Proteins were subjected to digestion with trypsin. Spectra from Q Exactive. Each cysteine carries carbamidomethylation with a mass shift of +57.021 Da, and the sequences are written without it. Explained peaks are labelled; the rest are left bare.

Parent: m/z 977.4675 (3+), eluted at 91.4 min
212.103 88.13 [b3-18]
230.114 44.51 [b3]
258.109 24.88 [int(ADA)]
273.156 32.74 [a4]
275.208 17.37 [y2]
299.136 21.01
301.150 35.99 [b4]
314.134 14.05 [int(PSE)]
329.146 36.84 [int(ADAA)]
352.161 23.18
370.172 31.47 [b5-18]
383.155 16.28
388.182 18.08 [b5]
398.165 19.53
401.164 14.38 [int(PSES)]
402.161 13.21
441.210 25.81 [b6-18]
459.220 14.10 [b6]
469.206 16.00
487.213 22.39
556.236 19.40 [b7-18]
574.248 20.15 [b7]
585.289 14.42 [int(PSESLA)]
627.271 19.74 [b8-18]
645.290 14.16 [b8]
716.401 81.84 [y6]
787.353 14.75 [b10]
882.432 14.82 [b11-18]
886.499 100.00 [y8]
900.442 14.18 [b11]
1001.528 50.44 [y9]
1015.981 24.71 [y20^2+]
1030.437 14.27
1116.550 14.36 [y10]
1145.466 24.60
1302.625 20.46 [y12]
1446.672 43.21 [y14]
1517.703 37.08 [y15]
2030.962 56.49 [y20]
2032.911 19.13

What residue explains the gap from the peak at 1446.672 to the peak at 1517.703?
The gap is 71.031, which matches alanine (A), residue mass 71.037.

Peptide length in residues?
Residues: 31.

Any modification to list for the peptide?
Yes, the peptide bears deamidation on N23.

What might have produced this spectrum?
ATGASADAAALPSESLAGSGEDN(+0.98)GLPNTEKK (99%)